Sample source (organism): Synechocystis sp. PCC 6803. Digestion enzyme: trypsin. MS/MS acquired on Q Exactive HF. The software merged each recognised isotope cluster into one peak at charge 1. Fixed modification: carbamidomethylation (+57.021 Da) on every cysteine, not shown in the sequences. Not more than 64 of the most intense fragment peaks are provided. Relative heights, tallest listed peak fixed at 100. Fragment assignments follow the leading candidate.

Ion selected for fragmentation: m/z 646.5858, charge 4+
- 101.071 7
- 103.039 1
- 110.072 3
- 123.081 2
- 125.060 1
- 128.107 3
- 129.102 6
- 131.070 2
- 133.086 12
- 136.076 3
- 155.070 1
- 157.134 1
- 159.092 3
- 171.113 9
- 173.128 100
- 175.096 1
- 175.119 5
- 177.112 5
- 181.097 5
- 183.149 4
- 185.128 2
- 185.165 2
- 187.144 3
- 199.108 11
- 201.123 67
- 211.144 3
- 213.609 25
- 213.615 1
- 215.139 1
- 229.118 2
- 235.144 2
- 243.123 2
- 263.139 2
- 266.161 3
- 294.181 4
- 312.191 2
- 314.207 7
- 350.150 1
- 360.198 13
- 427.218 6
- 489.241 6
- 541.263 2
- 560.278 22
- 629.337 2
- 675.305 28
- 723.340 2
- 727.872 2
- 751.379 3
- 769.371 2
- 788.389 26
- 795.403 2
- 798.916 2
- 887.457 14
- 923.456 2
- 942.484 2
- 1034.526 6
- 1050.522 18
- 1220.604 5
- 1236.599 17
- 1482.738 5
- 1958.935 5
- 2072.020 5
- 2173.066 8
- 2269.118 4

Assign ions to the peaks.
173.128 [a2], 201.123 [b2], 675.305 [y6], 788.389 [y7], 560.278 [y5], 1050.522 [y9], 1236.599 [y10], 887.457 [y8], 360.198 [y3], 199.108 [internal-PT], 171.113 [internal-PT-CO], 2173.066 [y18], 314.207 [b3], 101.071 [immonium Q], 489.241 [y4], 427.218 [internal-PTID], 2072.020 [y17], 181.097 [internal-PT-H2O], 175.119 [y1], 1958.935 [y16], 183.149 [internal-LP-CO], 294.181 [internal-LPT-H2O], 187.144 [internal-TI-CO], 159.092 [immonium W], 136.076 [immonium Y], 751.379 [y12++], 211.144 [internal-LP], 110.072 [immonium H], 266.161 [internal-HK], 312.191 [internal-LPT], 235.144 [internal-YV-CO], 263.139 [internal-YV], 541.263 [internal-PTIDN], 229.118 [internal-ID], 215.139 [internal-TI], 350.150 [internal-WY]

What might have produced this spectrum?
1. TVLPTIDNLDHKWYVIDAEGQR, probability 99%